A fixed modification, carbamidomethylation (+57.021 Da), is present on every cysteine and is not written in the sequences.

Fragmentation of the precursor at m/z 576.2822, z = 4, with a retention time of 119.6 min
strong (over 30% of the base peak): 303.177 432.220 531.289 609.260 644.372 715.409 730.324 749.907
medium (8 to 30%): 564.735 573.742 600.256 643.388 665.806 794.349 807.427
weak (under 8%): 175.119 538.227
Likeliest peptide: EEHADEVHQAAIEQALVEQR
Match probability: 99%
Precursor error: +0.5 ppm
Backbone bonds with an ion: 11 of 19
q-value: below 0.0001
From protein: Biotin synthase (bioB, Q88QX2)
Residues: 322-341
Residues whose order the peaks leave open: E1-Q9
Ion assignments:
| m/z | ion |
|---|---|
| 531.29 | y4 |
| 609.26 | b11++ |
| 644.37 | y5 |
| 432.22 | y3 |
| 303.18 | y2 |
| 730.32 | b13++ |
| 715.41 | y6 |
| 665.81 | b12++ |
| 573.74 | b10++ |
| 600.26 | b11-H2O++ |
| 794.35 | b14++ |
| 564.74 | b10-H2O++ |
| 175.12 | y1 |
| 538.23 | b9++ |

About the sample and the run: organism=Pseudomonas putida KT2440. Experimental condition: strain: PaW85 (KT2440 isogenic); material: whole cells; genotype: truA deletion; medium: M9 glucose + casamino acids; time: mid-log phase. Cleaved with trypsin. Measurements were performed with LTQ Orbitrap XL as the instrument.